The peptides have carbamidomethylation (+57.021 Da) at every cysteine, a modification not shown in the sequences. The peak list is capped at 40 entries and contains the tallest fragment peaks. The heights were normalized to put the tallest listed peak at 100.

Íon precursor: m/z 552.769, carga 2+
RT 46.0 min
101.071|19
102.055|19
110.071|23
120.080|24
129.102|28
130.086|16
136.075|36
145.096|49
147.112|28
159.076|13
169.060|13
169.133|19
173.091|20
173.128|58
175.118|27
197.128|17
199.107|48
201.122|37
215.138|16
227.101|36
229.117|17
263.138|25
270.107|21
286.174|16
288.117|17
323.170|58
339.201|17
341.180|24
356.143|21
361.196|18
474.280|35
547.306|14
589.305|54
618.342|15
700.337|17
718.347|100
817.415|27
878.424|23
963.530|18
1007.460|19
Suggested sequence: PEEMATGLEK - 90%
PTMs: none | Chemical formula: C46H77N11O18S | Monoisotopic mass: 1103.5169 Da | Matched intensity: 24% | Bond coverage: 6 of 9 | From protein: Cytochrome c oxidase subunit 5B, mitochondrial-like (LOC116293576, A0A6P8HW62) | Residues: 47-56
Matched peaks:
147.11,y1
547.31,y5
618.34,y6
878.42,y8
1007.46,y9
227.10,b2
356.14,b3
129.10,y1-H2O
130.09,y1-NH3
199.11,a2
102.06,imm E

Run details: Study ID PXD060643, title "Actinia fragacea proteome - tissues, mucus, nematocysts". Taxon: Actinia fragacea. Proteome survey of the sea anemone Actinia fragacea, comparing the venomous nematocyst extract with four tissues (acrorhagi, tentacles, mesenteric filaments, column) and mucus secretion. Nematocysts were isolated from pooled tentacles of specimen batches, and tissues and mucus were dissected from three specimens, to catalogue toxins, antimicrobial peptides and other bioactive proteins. Proteins were digested with trypsin. The measurements used Q Exactive HF as the mass spectrometer and HCD for fragmentation.